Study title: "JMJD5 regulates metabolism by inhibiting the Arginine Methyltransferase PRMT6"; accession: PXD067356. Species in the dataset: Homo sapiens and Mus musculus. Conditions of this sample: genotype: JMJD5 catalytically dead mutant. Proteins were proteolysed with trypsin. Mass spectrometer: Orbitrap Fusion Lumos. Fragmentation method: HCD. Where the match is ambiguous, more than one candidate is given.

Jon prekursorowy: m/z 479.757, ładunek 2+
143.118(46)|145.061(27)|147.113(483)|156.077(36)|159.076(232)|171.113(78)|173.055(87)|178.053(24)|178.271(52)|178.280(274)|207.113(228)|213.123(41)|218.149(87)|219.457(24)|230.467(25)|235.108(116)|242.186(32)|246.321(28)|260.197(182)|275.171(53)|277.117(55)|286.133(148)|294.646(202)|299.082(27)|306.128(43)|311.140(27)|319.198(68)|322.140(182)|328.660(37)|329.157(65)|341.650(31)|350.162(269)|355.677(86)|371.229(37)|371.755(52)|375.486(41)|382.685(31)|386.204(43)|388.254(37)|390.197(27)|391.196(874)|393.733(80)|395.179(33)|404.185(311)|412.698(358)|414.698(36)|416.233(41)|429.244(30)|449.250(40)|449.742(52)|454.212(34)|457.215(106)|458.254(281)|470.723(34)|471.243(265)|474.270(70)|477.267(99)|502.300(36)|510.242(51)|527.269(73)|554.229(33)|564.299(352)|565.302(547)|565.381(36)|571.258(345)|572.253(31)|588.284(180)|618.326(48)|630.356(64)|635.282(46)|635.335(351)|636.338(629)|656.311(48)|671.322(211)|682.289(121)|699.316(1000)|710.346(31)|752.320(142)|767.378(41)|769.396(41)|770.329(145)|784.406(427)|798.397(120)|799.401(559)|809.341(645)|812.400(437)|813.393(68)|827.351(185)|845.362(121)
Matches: none found
Measured neutral mass: 957.499 Da